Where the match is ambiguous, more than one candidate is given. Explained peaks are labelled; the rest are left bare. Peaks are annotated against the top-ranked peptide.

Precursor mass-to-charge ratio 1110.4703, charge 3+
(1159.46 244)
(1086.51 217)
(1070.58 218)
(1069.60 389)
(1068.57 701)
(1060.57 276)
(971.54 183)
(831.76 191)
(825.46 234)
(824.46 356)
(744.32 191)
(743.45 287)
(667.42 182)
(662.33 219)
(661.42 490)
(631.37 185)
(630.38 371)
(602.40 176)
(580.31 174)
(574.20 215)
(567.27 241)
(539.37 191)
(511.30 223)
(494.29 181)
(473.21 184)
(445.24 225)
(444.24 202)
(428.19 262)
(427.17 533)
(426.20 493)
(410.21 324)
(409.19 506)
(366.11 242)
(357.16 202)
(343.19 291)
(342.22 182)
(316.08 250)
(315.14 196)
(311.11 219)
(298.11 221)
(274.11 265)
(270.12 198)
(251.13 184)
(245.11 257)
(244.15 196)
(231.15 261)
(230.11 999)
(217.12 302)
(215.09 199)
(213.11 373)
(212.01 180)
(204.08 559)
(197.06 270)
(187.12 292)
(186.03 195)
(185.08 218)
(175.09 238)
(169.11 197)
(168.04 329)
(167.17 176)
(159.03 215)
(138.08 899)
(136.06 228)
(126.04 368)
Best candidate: unidentified

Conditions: The specimen is from Mus musculus. The instrument in this experiment was Orbitrap Fusion Lumos. MS2 resolution: low (0.5 m/z tolerance).